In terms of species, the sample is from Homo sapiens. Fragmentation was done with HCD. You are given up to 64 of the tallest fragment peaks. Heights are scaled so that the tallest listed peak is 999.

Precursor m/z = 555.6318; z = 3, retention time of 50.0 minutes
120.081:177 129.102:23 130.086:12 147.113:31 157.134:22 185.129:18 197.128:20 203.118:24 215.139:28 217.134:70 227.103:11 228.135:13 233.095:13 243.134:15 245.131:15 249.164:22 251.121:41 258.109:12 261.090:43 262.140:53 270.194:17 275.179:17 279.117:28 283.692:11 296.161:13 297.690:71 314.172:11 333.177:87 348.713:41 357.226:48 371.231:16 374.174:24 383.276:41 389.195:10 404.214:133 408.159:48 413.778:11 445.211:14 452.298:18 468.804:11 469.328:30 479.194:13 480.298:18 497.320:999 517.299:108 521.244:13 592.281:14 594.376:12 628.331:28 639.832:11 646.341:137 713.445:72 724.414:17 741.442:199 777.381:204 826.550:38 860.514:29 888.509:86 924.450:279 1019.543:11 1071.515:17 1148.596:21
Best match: RILNPFFMEIAADK
Probability correct: 0.99
Runners-up: none close
Chemical formula: C77H121N19O20S | Precursor mass error: -1.2 ppm | Matched intensity: 91% | Bond coverage: 12 of 13 | Species: Homo sapiens
Peak annotations:
  497.320 b4
  924.450 y8
  777.381 y7
  741.442 b6
  120.081 imm(F)
  646.341 y6
  404.214 y4
  517.299 y5
  333.177 y3
  888.509 b7
  713.445 a6
  297.690 b5++
  217.134 int. PF-CO
  262.140 y2
  408.159 int. FME
  261.090 int. ME
  251.121 int. FM-CO
  383.276 b3
  147.113 y1
  469.328 a4
  860.514 a7
  215.139 int. EI-CO
  279.117 int. FM
  628.331 y6-H2O
  374.174 int. MEI
  129.102 y1-H2O
  249.164 b4++
  157.134 int. IA-CO
  1148.596 b9
  185.129 int. IA
  724.414 b6-NH3
  1071.515 y9
  270.194 b2
  243.134 int. EI
  245.131 int. PF
  445.211 int. MEIA
  233.095 int. ME-CO
  296.161 int. EIA-H2O
  521.244 int. FMEI
  228.135 int. LN
  594.376 b5
  130.086 y1-NH3
  258.109 int. AAD
  1019.543 b8
  314.172 int. EIA
  389.195 y7++